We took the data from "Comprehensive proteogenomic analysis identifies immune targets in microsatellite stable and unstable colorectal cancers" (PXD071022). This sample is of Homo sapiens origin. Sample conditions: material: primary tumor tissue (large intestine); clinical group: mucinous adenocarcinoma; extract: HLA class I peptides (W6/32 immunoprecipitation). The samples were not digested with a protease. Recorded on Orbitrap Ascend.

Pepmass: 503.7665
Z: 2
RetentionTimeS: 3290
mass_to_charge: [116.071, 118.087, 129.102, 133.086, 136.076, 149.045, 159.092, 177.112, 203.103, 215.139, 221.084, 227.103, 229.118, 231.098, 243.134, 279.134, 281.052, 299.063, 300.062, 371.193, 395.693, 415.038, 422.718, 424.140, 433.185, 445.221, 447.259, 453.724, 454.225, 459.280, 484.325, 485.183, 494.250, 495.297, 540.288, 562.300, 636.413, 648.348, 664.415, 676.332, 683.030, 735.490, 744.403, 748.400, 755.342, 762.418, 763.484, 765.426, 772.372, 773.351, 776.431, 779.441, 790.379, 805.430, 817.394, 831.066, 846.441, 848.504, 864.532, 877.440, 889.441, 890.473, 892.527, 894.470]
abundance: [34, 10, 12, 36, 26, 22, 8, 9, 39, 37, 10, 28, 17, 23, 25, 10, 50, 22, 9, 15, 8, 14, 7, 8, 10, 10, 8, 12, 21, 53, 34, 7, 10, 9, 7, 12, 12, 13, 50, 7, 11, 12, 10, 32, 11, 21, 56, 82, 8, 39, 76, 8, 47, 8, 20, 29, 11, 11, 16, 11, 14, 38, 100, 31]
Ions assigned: 118.087 -> y(1)+ | 203.103 -> a(2)+ | 231.098 -> b(2)+ | 395.693 -> b(7)++ | 445.221 -> b(8)++ | 648.348 -> y(6)+ | 676.332 -> b(6)+ | 772.372 -> b(7)-H2O+ | 773.351 -> b(7)-NH3+ | 776.431 -> y(7)+ | 790.379 -> b(7)+ | 889.441 -> b(8)+
Best candidate: TEKSVMNVV
Estimated probability: 0.98
Modified residues: none
Precursor error: +2.0 ppm
Intensity explained: 20%
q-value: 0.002
Source protein: Interferon-induced GTP-binding protein Mx2 (MX2, P20592)
Location: 303-311
Species: Homo sapiens